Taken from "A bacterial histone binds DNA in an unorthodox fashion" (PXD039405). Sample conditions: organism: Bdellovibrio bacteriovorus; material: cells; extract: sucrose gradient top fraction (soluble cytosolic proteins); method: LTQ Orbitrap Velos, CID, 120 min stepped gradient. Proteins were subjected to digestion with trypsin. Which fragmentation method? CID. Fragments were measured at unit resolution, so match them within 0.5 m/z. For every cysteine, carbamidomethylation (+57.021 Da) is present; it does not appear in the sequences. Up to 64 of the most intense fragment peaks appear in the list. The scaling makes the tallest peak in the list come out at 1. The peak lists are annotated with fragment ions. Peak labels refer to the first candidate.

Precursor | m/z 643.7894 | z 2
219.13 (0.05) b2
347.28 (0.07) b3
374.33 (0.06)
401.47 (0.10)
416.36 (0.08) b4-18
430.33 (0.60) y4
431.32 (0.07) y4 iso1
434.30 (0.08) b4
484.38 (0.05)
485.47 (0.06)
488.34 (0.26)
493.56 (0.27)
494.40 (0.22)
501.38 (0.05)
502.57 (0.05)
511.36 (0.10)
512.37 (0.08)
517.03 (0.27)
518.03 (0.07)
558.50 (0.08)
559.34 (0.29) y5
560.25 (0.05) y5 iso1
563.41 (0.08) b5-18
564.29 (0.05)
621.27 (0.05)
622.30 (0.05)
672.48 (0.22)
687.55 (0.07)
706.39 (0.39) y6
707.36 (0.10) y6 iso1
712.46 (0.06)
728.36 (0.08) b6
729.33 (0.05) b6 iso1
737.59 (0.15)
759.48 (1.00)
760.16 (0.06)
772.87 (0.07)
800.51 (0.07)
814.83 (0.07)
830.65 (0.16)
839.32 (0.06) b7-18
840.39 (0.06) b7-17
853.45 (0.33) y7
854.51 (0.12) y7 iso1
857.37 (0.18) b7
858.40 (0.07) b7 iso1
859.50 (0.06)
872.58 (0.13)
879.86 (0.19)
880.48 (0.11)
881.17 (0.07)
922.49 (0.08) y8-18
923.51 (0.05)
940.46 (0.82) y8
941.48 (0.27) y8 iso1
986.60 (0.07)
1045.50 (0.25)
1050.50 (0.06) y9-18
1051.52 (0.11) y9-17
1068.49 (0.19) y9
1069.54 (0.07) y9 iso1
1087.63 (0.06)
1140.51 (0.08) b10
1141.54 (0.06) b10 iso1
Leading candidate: AFQSFM[Oxidation]EPADK
How sure: 0.99
Modified residues: oxidation on M6; Chemical formula: C57H83N13O19S; Intensity explained: 49%; Measured neutral mass: 1285.564 Da